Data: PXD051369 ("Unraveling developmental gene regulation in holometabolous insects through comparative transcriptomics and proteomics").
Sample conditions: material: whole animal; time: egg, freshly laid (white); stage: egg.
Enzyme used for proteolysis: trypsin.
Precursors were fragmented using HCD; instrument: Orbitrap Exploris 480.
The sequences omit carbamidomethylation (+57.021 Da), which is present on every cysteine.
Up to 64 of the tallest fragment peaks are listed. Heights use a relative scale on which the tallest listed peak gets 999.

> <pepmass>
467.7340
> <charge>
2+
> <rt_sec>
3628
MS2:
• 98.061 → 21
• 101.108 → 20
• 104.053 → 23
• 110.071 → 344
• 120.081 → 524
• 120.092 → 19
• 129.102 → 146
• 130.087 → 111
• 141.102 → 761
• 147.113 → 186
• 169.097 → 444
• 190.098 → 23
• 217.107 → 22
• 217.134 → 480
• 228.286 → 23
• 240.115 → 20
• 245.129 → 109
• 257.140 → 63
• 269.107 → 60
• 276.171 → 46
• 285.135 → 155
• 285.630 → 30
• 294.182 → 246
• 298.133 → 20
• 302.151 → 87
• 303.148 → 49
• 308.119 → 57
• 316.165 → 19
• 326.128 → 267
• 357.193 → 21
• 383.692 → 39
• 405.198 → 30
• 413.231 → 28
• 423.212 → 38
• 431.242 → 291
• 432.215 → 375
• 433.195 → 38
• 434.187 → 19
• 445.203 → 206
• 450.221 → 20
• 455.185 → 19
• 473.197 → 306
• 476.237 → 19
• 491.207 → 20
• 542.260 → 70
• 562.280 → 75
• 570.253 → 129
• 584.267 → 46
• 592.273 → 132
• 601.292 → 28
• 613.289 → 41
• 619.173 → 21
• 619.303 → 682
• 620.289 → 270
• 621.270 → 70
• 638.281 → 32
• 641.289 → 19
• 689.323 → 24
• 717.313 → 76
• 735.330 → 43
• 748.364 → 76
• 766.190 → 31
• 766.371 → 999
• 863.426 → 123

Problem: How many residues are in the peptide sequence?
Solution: Residues: 8.

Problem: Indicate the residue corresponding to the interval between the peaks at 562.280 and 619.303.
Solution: The spacing of 57.023 matches glycine (G), whose residue mass is 57.021.

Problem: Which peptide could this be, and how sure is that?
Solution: APFGMHFK
Certainty: secure

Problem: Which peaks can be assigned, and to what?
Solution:
  147.113 y1
  294.182 y2
  431.242 y3
  562.280 y4
  619.303 y5
  766.371 y6
  383.692 y6++
  863.426 y7
  432.215 y7++
  169.097 b2
  316.165 b3
  641.289 b6
  129.102 y1-H2O
  130.087 y1-NH3
  276.171 y2-H2O
  413.231 y3-H2O
  141.102 a2
  613.289 a6
  217.134 internal PF-CO
  245.129 internal PF
  257.140 internal HF-CO
  269.107 internal MH
  285.135 internal HF
  302.151 internal PFG
  326.128 internal GMH
  433.195 internal PFGM
  473.197 internal FGMH
  570.253 internal PFGMH
  101.108 imm. K
  104.053 imm. M
  110.071 imm. H
  120.081 imm. F

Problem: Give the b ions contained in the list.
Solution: b2, b3 and b6.

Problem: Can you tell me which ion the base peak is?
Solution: The signal at m/z 766.371 is annotated y6: the last 6 residues (FGMHFK), charge 1+.

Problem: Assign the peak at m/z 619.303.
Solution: The signal at m/z 619.303 is annotated y5: the last 5 residues (GMHFK), charge 1+.

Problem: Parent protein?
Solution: Vitellogenin (VG, Q27309), residues 1276 to 1283; it is shared, with other genes numbering 1.